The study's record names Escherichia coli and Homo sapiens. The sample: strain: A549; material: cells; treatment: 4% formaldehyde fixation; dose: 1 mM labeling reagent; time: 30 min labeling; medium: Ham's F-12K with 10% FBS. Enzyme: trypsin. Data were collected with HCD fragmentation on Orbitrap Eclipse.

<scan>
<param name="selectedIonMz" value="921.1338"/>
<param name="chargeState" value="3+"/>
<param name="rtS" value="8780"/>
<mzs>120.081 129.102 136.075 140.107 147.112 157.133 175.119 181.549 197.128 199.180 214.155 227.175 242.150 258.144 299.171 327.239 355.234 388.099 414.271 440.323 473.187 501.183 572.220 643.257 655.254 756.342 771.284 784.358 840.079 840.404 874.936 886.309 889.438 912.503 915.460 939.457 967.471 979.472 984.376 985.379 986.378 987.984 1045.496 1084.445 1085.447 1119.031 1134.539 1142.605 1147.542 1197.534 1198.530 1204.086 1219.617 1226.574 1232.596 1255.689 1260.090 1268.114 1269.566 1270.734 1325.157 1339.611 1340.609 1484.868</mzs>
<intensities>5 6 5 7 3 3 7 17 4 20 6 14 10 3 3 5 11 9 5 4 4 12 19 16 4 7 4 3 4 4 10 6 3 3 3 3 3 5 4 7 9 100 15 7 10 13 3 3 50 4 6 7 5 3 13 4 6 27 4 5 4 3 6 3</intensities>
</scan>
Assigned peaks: 120.08 F immonium, 175.12 y_1, 199.18 a_2, 227.18 b_2, 242.15 int LAG, 299.17 int AGLG, 327.24 a_4, 355.23 b_4, 756.34 int PEMQNR, 874.94 y_14²⁺, 915.46 parent-NH3³⁺, 939.46 y_15²⁺, 979.47 y_16-NH3²⁺, 987.98 y_16²⁺, 1045.50 y_17²⁺, 1119.03 y_18²⁺, 1147.54 y_19²⁺, 1204.09 y_20²⁺, 1219.62 y_10, 1232.60 y_21²⁺, 1268.11 y_22²⁺
Leading candidate: ILAGLGFDPEMQNRPTQK[Propionyl]FSGGWR
Confidence: 25%